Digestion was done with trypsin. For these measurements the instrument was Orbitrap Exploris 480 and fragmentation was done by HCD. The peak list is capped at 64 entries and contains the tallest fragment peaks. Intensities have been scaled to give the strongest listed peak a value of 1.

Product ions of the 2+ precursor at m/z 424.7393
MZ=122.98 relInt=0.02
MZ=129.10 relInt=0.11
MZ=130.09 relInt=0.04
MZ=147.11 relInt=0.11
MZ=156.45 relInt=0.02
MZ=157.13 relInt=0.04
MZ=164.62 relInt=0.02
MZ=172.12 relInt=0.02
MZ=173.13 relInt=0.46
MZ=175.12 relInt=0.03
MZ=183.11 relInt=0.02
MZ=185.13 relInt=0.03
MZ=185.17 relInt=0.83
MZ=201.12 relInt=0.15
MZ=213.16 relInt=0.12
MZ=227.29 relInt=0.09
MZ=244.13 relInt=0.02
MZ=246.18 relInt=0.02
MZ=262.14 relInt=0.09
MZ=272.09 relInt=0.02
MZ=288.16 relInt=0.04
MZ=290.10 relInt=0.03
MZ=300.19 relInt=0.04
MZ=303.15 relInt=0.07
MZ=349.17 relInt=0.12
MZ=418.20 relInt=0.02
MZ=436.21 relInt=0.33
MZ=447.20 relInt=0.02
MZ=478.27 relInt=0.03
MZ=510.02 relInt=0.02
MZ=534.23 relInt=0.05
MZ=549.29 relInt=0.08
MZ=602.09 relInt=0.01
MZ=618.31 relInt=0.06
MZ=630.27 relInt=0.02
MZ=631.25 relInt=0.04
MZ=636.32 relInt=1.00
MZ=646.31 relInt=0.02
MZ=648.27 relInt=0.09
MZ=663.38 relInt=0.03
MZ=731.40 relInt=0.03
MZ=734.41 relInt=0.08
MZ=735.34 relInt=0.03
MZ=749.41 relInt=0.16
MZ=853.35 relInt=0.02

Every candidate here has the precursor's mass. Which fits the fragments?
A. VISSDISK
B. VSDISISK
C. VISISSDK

Choice C (VISISSDK).

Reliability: 99%
Assigned peaks: 129.10: y(1)-H2O | 130.09: y(1)-NH3 | 147.11: y(1) | 173.13: int IS-CO | 183.11: int IS-H2O | 185.17: a(2) | 201.12: int IS | 213.16: b(2) | 244.13: y(2)-H2O | 262.14: y(2) | 272.09: int SSD-H2O | 288.16: int SIS | 290.10: int SSD | 300.19: b(3) | 349.17: y(3) | 418.20: y(4)-H2O | 436.21: y(4) | 549.29: y(5) | 618.31: y(6)-H2O | 636.32: y(6) | 731.40: y(7)-H2O | 749.41: y(7)